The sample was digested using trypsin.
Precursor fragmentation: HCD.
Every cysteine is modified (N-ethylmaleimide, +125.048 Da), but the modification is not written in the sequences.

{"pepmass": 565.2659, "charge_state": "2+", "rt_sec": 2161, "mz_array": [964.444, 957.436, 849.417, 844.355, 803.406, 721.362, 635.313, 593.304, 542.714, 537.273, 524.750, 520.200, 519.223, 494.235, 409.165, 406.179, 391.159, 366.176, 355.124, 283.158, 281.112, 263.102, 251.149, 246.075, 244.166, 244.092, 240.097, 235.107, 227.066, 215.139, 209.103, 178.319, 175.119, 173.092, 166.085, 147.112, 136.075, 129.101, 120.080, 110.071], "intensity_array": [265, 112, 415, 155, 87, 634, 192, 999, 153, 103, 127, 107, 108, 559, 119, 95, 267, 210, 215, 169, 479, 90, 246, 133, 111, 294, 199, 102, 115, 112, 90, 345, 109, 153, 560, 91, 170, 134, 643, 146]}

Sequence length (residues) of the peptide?
A total of 9 residues.

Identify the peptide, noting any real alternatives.
LHDQVQQDF
Probability correct: 99%

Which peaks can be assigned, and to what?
[(110.071, "immonium H"), (120.080, "immonium F"), (166.085, "y1"), (244.092, "internal-DQ"), (251.149, "b2"), (263.102, "y2-18"), (281.112, "y2"), (366.176, "b3"), (391.159, "y3-18"), (409.165, "y3"), (494.235, "b4"), (519.223, "y4-18"), (520.200, "y4-17"), (593.304, "b5"), (721.362, "b6"), (849.417, "b7"), (964.444, "b8")]